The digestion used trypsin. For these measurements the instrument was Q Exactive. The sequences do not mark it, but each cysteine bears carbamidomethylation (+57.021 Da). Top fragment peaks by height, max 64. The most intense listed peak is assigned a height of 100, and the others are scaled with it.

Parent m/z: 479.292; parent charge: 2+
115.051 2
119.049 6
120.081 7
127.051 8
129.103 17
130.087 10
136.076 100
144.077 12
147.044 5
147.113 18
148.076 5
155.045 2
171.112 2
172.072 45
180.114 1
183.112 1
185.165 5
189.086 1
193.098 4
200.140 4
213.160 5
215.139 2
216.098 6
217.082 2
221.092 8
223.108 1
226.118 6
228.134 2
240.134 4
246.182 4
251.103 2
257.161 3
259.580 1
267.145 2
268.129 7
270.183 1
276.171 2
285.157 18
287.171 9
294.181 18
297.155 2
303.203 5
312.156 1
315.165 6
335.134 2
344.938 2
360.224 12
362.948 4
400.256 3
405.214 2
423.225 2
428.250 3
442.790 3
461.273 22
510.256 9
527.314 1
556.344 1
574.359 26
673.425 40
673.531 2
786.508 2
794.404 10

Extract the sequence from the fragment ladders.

The neutral mass calculated from the precursor m/z 479.292 and charge 2+ is 956.569 Da.

From the C-terminus, the y series, with water plus one proton (19.018) as its origin:
y1 147.113: +128.095 = K
y2 246.182: +99.069 = V
y3 303.203: +57.021 = G
y4 360.224: +57.021 = G
y5 461.273: +101.049 = T
y6 574.359: +113.086 = L/I
y7 673.425: +99.066 = V
y8 786.508: +113.083 = L/I
Between the last y ion and the whole peptide (MH+): 171.07 = a gap (could be G + N, in either order)

b series, N-terminal residue first, counted from a proton (1.007):
b2 172.072: +171.065 = a gap (could be G + N, in either order)
b3 285.157: +113.085 = L/I

The steps fix [gap 171.065]LVLTGGVK, where a mass stands for residues that they leave open. I and L are not distinguished.

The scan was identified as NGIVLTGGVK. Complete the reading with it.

Gap 171.065 -> NG (171.064)
Peptide mass: 956.565 Da (calculated).

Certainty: 0.99
Peaks accounted for: y1 (147.113), y2 (246.182), y3 (303.203), y4 (360.224), y5 (461.273), y6 (574.359), y7 (673.425), y8 (786.508), b2 (172.072), b3 (285.157), y1-H2O (129.103), y1-NH3 (130.087), y6-H2O (556.344), b2-NH3 (155.045), b3-H2O (267.145), b3-NH3 (268.129), a2 (144.077), a3 (257.161), int GG (115.051), int GI (171.112), int IV-CO (185.165), int IV (213.160), int LT (215.139), int TGG (216.098), int GIV (270.183), int TGGV (315.165)
Apparently also in the isolation window: YGNISEFK (2+, m/z 479.24): b2 (221.092), y2 (294.181), b3 (335.134), y3 (423.225), y4 (510.256), y7 (794.404)